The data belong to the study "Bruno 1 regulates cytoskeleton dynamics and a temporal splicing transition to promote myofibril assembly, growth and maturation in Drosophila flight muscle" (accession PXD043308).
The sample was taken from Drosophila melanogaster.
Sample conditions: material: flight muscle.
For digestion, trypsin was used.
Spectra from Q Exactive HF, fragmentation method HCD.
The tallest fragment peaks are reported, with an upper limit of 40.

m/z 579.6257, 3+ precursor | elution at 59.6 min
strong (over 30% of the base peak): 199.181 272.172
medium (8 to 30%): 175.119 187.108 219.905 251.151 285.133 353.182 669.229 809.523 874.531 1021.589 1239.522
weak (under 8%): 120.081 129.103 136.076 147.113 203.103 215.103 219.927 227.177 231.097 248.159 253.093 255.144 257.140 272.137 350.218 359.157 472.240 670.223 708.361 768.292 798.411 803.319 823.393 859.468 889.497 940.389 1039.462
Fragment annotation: y1 at 175.119; y2 at 272.172; y7 at 940.389; y8 at 1039.462; b2 at 227.177; y2-NH3 at 255.144; a2 at 199.181; TE-CO internal at 203.103; TE internal at 231.097; HD internal at 253.093; IVH internal at 350.218; TEQ internal at 359.157; ITEQ internal at 472.240
Proposed peptide: LITEQIVHDWDDPR
Confidence in the match: strong, 90%
Competing matches: none in contention
Formula: C77H117N21O25 | Error: +1.3 ppm | Bond coverage: 5 of 13 | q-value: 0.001 | Residues whose order the peaks leave open: T3-I6, H8-D12